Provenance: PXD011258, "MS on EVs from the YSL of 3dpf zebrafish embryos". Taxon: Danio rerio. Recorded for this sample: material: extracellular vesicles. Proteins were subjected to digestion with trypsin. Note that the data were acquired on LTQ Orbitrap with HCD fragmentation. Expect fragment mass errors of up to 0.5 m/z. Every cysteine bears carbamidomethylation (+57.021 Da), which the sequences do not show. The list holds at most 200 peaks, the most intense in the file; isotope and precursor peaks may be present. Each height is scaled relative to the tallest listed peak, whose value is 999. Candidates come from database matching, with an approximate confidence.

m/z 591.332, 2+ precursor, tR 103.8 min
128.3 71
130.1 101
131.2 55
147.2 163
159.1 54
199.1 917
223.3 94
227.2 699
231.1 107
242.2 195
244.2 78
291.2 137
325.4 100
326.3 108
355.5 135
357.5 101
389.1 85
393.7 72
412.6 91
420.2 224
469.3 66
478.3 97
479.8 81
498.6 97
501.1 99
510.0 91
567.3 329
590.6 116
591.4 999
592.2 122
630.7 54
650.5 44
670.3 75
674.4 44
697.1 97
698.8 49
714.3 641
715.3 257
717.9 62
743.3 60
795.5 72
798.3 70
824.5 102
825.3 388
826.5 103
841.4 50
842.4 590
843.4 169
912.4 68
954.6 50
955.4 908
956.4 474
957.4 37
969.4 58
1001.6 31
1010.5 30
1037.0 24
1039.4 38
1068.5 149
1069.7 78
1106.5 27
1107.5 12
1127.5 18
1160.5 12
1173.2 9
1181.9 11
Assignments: 147.2 (y1 +K) | 291.2 (y3 +GS) | 420.2 (y4 +E) | 567.3 (y5 +F) | 714.3 (y6 +F) | 842.4 (y7 +Q) | 955.4 (y8 +I) | 478.3 (y8++) | 1068.5 (y9 +L) | 227.2 (b2 +LL) | 130.1 (y1-NH3) | 469.3 (y8-H2O++) | 199.1 (a2) | 715.3 (y6 isotope) | 843.4 (y7 isotope) | 956.4 (y8 isotope) | 1069.7 (y9 isotope)
Proposed sequence: LLIQFFEGSK (prob. 99%)
Mods: none
Molecular formula: C57H88N12O15
Backbone bonds with an ion: 8 of 9
Protein match: Solute carrier family 35 member B1 (slc35b1, Q66HX0)
Species: Danio rerio